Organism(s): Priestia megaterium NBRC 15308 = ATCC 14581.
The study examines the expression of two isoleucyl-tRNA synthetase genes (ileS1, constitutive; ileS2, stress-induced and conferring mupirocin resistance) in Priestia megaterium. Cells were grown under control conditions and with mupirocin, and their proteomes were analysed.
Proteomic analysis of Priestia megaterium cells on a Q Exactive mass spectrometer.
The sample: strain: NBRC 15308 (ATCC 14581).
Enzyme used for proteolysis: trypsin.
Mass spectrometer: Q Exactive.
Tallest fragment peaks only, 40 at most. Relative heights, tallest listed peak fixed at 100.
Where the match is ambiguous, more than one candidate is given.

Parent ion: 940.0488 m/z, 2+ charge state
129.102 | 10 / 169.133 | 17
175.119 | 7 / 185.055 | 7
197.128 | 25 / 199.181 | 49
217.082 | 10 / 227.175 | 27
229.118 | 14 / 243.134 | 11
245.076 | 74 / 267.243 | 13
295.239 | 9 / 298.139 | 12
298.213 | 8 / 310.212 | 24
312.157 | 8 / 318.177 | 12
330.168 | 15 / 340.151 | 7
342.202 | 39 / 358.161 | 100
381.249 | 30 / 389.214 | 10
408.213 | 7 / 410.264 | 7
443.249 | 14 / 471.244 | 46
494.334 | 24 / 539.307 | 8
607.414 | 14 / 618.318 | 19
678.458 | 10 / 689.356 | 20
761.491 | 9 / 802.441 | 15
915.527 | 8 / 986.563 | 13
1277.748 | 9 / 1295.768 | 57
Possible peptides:
1) LIDEIPVIALLATQANGK | 0.99
Modified residues: none | Monoisotopic mass: 1878.0826 Da | Precursor mass error: +0.2 ppm | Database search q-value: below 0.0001 | Species: Priestia megaterium | Measured neutral mass: 1878.083 Da
Peaks accounted for: 318.177 -> y3 | 389.214 -> y4 | 618.318 -> y6 | 689.356 -> y7 | 802.441 -> y8 | 915.527 -> y9 | 986.563 -> y10 | 1295.768 -> y13 | 227.175 -> b2 | 342.202 -> b3 | 471.244 -> b4 | 129.102 -> y1-H2O | 1277.748 -> y13-H2O | 199.181 -> a2 | 443.249 -> a4 | 298.213 -> int IAL | 310.212 -> int IPV | 340.151 -> int IDE-H2O | 358.161 -> int IDE | 381.249 -> int PVIA | 494.334 -> int PVIAL | 607.414 -> int PVIALL